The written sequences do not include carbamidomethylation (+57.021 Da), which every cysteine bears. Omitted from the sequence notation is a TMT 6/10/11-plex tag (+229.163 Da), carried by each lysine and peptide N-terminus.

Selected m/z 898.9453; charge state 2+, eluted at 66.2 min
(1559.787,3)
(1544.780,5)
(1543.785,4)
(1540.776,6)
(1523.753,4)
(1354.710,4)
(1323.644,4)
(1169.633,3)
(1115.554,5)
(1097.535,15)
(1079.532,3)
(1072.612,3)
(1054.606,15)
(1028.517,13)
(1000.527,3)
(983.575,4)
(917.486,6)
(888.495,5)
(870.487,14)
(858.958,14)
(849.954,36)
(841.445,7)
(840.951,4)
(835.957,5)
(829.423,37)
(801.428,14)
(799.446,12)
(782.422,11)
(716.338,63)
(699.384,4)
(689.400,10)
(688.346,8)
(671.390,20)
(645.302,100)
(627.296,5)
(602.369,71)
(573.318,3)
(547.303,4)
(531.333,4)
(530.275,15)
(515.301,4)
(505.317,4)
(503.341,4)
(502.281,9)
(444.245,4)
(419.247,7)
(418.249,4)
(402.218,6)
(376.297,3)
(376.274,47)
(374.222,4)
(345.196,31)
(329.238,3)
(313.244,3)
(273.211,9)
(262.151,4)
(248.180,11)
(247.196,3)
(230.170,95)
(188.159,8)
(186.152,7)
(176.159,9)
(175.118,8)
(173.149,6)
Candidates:
1. DGQDAIAQS[Phospho]PEK | 99%
Intensity explained: 76% | Bonds covered: 10 of 11 | Protein match: SAFB-like transcription modulator (SLTM, Q9NWH9)
Fragment ions:
230.17: cleaved tag
345.20: b1
374.22: a2
376.27: y1
402.22: b2
502.28: a3
505.32: y2
530.28: b3
602.37: y3
627.30: b4-H2O
645.30: b4
671.39: y4-H3PO4
688.35: a5
716.34: b5
799.45: y5-H3PO4
801.43: a6
829.42: b6
849.95: precursor-H3PO4^2
870.49: y6-H3PO4
983.58: y7-H3PO4
1000.53: a8
1028.52: b8
1054.61: y8-H3PO4
1097.54: b9-H3PO4
1169.63: y9-H3PO4
1323.64: b11-H3PO4
1354.71: y11-H3PO4

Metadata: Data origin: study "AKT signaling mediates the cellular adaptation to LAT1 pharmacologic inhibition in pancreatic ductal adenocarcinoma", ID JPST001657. Sample organism: Homo sapiens. Conditions of this sample: strain: MIA PaCa-2; material: cells. The protease used was trypsin. The experiment used Q Exactive as its mass spectrometer.